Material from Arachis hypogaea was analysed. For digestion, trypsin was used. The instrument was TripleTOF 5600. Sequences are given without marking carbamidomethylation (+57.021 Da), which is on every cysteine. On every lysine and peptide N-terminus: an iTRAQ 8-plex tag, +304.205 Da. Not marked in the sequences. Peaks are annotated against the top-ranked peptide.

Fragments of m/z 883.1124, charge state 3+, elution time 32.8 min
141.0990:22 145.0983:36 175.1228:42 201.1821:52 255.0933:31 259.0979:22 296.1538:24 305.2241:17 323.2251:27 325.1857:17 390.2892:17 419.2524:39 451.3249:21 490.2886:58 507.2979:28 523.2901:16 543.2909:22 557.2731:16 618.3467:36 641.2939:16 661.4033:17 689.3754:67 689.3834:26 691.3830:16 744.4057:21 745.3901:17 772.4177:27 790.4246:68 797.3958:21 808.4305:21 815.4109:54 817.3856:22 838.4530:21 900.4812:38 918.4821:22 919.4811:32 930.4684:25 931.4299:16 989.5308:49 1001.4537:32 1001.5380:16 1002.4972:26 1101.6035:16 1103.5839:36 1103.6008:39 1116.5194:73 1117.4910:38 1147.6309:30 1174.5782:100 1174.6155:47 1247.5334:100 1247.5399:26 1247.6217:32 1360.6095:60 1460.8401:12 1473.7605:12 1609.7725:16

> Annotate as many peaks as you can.
419.25	b1
490.29	b2
618.35	b3
689.38	b4
772.42	b5-H2O
790.42	b5
797.40	y7-H2O
815.41	y7
900.48	b6-H2O
918.48	b6
989.53	b7
1103.58	b9
1116.52	y10
1174.62	b10
1247.54	y11
1360.61	y12

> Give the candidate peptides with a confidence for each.
NAQATQAGGAIIMDADATSMLHR [99%]